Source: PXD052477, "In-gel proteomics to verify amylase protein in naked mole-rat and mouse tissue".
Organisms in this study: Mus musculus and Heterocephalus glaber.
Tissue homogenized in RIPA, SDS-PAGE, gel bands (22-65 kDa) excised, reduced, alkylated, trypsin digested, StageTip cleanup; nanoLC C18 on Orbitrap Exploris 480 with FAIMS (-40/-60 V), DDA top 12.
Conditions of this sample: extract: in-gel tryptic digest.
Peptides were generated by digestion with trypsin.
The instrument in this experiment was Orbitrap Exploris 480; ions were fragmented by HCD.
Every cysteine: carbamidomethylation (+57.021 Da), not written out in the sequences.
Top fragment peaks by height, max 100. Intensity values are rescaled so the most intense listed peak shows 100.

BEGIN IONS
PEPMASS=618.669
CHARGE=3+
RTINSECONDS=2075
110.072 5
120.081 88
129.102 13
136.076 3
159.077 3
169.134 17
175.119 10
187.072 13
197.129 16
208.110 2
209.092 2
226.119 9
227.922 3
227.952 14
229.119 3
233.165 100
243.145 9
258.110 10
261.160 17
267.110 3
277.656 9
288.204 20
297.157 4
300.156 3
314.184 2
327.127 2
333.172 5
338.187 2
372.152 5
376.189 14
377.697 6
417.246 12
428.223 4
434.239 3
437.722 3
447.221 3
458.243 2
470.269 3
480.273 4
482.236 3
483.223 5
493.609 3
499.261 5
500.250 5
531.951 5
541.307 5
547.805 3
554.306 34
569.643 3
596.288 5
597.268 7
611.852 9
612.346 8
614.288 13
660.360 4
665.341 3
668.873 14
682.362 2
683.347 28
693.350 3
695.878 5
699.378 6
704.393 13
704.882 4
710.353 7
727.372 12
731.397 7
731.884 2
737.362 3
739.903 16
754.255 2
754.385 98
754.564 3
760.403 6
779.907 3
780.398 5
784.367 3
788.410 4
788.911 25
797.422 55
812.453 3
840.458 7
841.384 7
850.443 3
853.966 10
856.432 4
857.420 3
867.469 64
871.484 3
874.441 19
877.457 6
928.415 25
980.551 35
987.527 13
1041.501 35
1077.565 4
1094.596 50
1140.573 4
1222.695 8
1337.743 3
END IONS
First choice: FIDAANKNIIAEHEIR (99%)
PTMs: none; Chemical formula: C82H132N24O25; Intensity explained: 77%; Cleavages seen: 15 of 15; From protein: Ankyrin repeat and sterile alpha motif domain-containing protein 1B (Anks1b, Q8BIZ1); Position in protein: 1115-1130; Organism: Mus musculus; Neutral mass: 1852.985 Da; Residues the ladder does not order: none
Assignments:
ion	m/z
H immonium	110.07
F immonium	120.08
internal-DA-CO	159.08
y1	175.12
internal-DA	187.07
internal-ID	229.12
a2	233.17
internal-NK	243.15
internal-DAA	258.11
b2	261.16
internal-EH	267.11
y4²⁺	277.66
y2	288.20
internal-IDA	300.16
internal-ANK	314.18
y5-H2O²⁺	333.17
internal-DAAN	372.15
b3	376.19
y6²⁺	377.70
y3	417.25
internal-ANKN	428.22
y7²⁺	434.24
b8²⁺	437.72
b4	447.22
y13³⁺	493.61
b5-H2O	500.25
y14³⁺	531.95
y9²⁺	547.81
y4	554.31
y15³⁺	569.64
y10²⁺	611.85
b6-H2O	614.29
y11-NH3²⁺	660.36
y5-H2O	665.34
y11²⁺	668.87
y5	683.35
y12-NH3²⁺	695.88
y12²⁺	704.39
y13-NH3²⁺	731.40
y6-NH3	737.36
y13²⁺	739.90
y6	754.39
b7	760.40
y14-H2O²⁺	788.41
y14-NH3²⁺	788.91
y14²⁺	797.42
y7-NH3	850.44
y15²⁺	853.97
b8-H2O	856.43
b8-NH3	857.42
y7	867.47
b8	874.44
y8	980.55
b9	987.53
y9-NH3	1077.57
y9	1094.60
y10	1222.70